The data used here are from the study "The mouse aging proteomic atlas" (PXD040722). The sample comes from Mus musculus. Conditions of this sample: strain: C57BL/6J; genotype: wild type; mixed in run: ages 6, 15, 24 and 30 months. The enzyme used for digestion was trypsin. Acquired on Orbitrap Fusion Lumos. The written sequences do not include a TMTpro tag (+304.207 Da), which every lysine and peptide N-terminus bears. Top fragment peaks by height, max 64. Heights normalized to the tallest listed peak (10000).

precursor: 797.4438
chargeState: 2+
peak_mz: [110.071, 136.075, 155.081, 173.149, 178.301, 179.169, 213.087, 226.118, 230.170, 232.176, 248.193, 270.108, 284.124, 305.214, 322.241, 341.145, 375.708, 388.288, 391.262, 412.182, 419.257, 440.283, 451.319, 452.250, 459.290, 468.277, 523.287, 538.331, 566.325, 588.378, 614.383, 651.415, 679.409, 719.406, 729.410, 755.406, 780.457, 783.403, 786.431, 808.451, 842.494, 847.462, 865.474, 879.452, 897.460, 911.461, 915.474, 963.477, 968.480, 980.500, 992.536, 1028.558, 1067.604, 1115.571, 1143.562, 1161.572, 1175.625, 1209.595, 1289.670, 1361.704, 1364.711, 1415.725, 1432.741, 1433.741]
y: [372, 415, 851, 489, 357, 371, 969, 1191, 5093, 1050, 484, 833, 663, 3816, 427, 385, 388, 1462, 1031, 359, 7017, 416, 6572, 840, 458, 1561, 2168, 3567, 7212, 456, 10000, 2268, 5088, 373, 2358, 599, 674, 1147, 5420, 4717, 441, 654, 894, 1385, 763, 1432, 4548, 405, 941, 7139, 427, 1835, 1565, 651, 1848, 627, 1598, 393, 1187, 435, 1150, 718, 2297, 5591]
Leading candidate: NFIEGDYK, 0.99
Modified residues: only the fixed ones
Molecular formula: C61[13C]14H114N12[15N]4O21
Precursor mass error: +2.2 ppm
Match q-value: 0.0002
Protein's organism: Mus musculus
Peak annotations:
imm(Y)	136.075
tag ion	305.214
a1	391.262
b1	419.257
y1	451.319
a2	538.331
b2	566.325
y2	614.383
a3	651.415
b3	679.409
y3	729.410
a4	780.457
y4	786.431
b4	808.451
b5-H2O	847.462
b5	865.474
y5-H2O	897.460
y5	915.474
b6-NH3	963.477
b6	980.500
y6	1028.558
a7	1115.571
b7	1143.562
y7	1175.625